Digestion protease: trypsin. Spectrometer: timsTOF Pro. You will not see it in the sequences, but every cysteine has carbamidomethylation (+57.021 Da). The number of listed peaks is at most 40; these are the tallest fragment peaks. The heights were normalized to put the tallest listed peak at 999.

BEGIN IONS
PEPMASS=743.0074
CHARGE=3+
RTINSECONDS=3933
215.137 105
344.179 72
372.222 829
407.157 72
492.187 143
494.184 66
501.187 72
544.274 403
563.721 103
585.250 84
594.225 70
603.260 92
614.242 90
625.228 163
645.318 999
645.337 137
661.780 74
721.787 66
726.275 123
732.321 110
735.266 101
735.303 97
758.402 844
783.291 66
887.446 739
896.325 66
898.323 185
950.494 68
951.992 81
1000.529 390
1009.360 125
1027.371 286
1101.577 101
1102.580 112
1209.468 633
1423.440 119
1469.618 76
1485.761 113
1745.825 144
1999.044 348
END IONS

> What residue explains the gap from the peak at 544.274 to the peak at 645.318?
The observed gap, 101.044, agrees with the residue mass of threonine (T), 101.048.

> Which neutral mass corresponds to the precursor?
Neutral mass = 3 × (m/z − 1.00728) = 2226.000 Da.

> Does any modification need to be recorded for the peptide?
No, there is none to report.

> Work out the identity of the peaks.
{"y(4)+": 372.222, "y(6)+ +GD": 544.274, "y(7)+ +T": 645.318, "y(8)+ +I": 758.402, "y(9)+ +E": 887.446, "y(10)+ +L": 1000.529, "y(11)+ +T": 1101.577, "b(5)+": 625.228, "b(6)+ +T": 726.275, "b(7)+ +G": 783.291, "b(8)+ +D": 898.323, "b(9)+ +E": 1027.371, "b(13)+": 1469.618, "b(4)-H2O+": 492.187, "b(9)-H2O+": 1009.360, "b(11)-H2O+": 1209.468, "internal-TL": 215.137, "internal-TLE": 344.179, "internal-NTYD": 494.184, "y(11)+ isotope": 1102.580}

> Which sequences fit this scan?
MNTYDTGDEVTLEITGDPGAK, probability 0.99

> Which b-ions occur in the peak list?
b5, b6, b7, b8, b9 and b13.